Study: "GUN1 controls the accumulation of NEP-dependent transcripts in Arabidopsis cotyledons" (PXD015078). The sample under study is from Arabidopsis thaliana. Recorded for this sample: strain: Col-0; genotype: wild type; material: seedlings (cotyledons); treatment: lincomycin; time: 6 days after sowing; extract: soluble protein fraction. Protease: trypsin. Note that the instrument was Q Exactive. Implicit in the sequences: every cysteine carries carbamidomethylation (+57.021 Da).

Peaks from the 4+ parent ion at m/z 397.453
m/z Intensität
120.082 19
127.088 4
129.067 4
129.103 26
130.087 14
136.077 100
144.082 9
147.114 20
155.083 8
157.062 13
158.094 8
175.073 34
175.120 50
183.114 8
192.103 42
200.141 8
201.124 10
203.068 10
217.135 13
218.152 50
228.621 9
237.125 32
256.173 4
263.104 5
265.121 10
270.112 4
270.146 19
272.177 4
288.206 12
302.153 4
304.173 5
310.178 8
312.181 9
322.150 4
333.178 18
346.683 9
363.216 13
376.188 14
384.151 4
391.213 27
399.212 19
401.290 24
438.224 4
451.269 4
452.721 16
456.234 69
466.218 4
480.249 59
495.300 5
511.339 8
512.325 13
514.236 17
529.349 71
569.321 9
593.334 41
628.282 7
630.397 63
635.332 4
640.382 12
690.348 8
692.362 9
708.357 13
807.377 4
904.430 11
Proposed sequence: PGVHPFGPDNLGSHR - 0.99
Modifications: none | Molecular formula: C70H103N23O20 | Calculated monoisotopic mass: 1585.7750 Da | Measured neutral mass: 1585.783 Da
Identified fragments: 120.08 immonium F | 127.09 a2 | 155.08 b2 | 158.09 y1-NH3 | 175.12 y1 | 228.62 y4++ | 270.11 int. GPD | 302.15 int. PFG | 312.18 y2 | 333.18 y6-H2O++ | 346.68 b7++ | 363.22 a4 | 384.15 int. GPDN | 391.21 b4 | 399.21 y3 | 438.22 y4-H2O | 452.72 b9++ | 456.23 y4 | 514.24 int. PFGPD | 569.32 y5 | 635.33 b6 | 692.36 b7 | 708.36 y13-NH3++ | 904.43 b9